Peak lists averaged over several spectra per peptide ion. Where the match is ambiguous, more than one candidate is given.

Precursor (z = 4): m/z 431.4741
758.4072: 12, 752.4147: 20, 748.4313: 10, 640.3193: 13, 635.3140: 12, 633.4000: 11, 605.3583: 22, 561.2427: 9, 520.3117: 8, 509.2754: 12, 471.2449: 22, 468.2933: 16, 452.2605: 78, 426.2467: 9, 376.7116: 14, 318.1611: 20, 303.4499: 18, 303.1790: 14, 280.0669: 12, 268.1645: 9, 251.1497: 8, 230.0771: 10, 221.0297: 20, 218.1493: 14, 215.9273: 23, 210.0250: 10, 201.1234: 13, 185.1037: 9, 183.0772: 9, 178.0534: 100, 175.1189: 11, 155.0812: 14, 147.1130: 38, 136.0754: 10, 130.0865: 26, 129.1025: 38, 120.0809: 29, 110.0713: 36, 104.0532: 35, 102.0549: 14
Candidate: E(-18.01)AIRM(+15.99)GSEVFHHLAK
Est. probability: 0.99
Modifications: cyclisation to pyroglutamate on E1 and oxidation on M5; Elemental formula: C76H119N23O21S; Share of listed intensity explained: 56%; Backbone bonds with an ion: 8 of 14; Source protein: Enolase (eno, P0A6P9); Location: 181-195
Explained peaks: 102.0549 -> imm. E; 104.0532 -> imm. M; 110.0713 -> imm. H; 120.0809 -> imm. F; 129.1025 -> y1-H2O; 130.0865 -> y1-NH3; 147.1130 -> y1; 155.0812 -> a2; 183.0772 -> b2; 201.1234 -> y2-NH3; 218.1493 -> y2; 251.1497 -> internal-HL; 268.1645 -> a3; 303.1790 -> y5^2; 376.7116 -> y6^2; 426.2467 -> y7^2; 452.2605 -> b4; 468.2933 -> y4; 605.3583 -> y5; 752.4147 -> y6

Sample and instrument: The sample was obtained from Escherichia coli. Fragmentation | HCD.